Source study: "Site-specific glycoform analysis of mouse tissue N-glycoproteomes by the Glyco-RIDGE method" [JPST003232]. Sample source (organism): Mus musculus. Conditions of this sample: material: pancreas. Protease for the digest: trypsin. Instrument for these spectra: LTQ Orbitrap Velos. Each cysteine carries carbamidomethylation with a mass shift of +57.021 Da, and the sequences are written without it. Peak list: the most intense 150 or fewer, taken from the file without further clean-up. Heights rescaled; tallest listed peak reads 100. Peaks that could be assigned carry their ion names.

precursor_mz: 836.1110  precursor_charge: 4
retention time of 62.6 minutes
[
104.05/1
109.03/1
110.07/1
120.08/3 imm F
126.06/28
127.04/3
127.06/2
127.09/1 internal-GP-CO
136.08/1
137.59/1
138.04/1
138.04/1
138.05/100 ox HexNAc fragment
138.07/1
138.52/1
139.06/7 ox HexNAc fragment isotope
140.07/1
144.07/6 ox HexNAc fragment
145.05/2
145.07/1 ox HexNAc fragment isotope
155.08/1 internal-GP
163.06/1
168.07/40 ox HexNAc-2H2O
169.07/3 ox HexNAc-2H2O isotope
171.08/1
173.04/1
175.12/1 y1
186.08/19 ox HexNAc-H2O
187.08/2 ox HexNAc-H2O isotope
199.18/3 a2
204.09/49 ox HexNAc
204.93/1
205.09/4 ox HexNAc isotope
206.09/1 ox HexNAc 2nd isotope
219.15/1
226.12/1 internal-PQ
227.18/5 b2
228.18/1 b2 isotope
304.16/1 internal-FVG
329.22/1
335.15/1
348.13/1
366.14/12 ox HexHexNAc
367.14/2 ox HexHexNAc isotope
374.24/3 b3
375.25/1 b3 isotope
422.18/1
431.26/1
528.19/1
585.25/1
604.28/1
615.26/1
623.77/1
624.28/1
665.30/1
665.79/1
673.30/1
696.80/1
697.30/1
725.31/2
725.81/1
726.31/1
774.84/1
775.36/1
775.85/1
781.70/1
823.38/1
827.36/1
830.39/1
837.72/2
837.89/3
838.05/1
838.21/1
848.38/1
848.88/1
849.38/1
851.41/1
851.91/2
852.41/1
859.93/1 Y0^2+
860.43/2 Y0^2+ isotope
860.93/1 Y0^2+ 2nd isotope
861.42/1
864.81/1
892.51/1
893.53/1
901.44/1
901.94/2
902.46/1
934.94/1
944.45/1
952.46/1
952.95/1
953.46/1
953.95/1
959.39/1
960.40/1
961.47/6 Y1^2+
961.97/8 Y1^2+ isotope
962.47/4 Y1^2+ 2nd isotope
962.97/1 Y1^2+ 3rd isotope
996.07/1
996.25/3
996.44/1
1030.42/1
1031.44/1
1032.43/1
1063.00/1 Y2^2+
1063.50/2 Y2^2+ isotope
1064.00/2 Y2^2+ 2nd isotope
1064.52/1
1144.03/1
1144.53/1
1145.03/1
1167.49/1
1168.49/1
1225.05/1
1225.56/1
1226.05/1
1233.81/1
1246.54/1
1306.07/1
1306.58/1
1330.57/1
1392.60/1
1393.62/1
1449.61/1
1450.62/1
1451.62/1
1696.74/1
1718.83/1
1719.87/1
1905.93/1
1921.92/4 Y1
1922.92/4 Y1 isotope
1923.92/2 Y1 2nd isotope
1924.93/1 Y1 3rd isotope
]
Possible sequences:
1. LLFVGPQHAGN[+1622.5816]YSCR: 90%
Modified residues: an N-glycan of composition HexNAc4Hex5 on N11; Chemical formula: C138H217N27O66S; Share of listed intensity explained: 74%; Bond coverage: 3 of 14; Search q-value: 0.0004; Protein's organism: Mus musculus; Neutral mass: 3340.415 Da; Residues the ladder does not order: V4-C14